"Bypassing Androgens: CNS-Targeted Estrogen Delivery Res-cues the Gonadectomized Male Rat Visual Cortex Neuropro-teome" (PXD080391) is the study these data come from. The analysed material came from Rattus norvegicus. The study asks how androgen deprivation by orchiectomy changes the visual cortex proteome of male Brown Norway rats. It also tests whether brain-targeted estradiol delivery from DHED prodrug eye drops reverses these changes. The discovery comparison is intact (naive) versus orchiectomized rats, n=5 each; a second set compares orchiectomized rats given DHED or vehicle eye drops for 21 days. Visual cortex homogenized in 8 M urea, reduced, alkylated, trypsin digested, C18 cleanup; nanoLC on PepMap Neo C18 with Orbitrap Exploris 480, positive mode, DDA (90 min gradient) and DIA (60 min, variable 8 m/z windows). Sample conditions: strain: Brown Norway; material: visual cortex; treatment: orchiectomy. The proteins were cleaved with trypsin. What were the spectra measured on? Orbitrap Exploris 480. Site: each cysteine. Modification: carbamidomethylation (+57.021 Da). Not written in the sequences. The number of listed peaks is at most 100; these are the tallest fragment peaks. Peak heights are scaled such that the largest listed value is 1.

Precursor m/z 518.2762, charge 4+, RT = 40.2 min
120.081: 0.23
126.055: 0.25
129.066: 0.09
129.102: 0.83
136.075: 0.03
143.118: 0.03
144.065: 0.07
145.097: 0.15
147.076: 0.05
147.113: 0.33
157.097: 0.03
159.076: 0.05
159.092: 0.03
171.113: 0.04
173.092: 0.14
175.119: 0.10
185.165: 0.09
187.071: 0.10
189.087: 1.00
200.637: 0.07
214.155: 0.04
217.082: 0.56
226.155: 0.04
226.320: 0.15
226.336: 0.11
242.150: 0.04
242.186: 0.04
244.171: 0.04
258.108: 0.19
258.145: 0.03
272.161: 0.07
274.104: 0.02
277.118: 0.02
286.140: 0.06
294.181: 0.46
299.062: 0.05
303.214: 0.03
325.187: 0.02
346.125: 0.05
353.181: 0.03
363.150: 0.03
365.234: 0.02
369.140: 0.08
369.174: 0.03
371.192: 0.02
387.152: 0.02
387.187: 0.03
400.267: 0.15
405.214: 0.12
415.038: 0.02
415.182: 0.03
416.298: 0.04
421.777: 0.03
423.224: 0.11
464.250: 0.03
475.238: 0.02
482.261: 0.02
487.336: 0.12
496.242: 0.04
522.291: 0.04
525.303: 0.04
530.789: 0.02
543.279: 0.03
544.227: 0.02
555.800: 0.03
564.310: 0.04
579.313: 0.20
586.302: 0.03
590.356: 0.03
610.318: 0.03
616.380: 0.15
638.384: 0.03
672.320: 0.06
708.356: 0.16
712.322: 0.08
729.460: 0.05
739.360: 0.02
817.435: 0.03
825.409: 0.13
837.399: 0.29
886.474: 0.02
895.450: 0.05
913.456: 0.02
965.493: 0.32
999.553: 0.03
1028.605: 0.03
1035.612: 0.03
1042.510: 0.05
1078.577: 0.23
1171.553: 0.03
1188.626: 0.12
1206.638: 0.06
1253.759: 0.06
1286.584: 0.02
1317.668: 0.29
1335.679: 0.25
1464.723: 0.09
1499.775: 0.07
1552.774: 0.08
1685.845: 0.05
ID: TAVLGEGDTVQLENKDPKR (confidence 90%)
Mods: none
Elemental formula: C87H148N26O32
Bonds covered: 10 of 18
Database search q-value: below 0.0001
Protein: Pirin (Pir, Q5M827)
Position in protein: 217-235
Taxon: Rattus norvegicus
Observed mass: 2069.076 Da
Annotation: a2 = 145.097 | b2 = 173.092 | y1 = 175.119 | y3++ = 200.637 | b3 = 272.161 | y2 = 303.214 | y3 = 400.267 | y9-NH3++ = 555.800 | y9++ = 564.310 | b7-H2O = 610.318 | y7 = 886.474 | y8 = 999.553 | y13 = 1499.775 | y15 = 1685.845
Likely co-fragmented peptide: SEEQLKEEGVEFK (3+, m/z 517.92): y1 = 147.113 | b2 = 217.082 | y2 = 294.181 | b3 = 346.125 | y3 = 423.224 | y4 = 522.291 | y5 = 579.313 | y6 = 708.356 | y7 = 837.399 | y8 = 965.493 | y9 = 1078.577 | y10 = 1206.638 | y11 = 1335.679 | y12 = 1464.723